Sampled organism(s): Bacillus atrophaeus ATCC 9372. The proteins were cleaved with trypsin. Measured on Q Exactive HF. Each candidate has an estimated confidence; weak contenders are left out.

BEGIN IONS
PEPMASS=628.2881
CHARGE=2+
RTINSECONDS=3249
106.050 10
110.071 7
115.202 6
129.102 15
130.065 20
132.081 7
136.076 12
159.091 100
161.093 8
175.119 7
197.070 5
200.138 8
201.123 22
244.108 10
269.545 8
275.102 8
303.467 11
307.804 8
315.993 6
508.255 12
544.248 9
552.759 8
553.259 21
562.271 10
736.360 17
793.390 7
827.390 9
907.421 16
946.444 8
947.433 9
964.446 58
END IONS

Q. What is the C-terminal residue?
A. Serine [S].

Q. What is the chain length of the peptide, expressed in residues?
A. 11 amino acid residues.

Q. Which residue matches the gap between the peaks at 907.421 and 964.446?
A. Gap: 57.025 | Match: glycine (G) | Residue mass: 57.021

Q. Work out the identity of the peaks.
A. 106.05 y1 +S; 508.26 b4; 736.36 b6 +VE; 793.39 b7 +G; 907.42 b8 +N; 964.45 b9 +G; 946.44 b9-H2O; 947.43 b9-NH3; 161.09 a2; 244.11 GW internal; 136.08 imm. Y; 159.09 imm. W

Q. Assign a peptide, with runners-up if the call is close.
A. STYRVEGNGWS (confidence 99%)

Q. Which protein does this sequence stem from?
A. Homoserine dehydrogenase (BATR1942_13955, A0ABM5M0Z4), residues 423 to 433.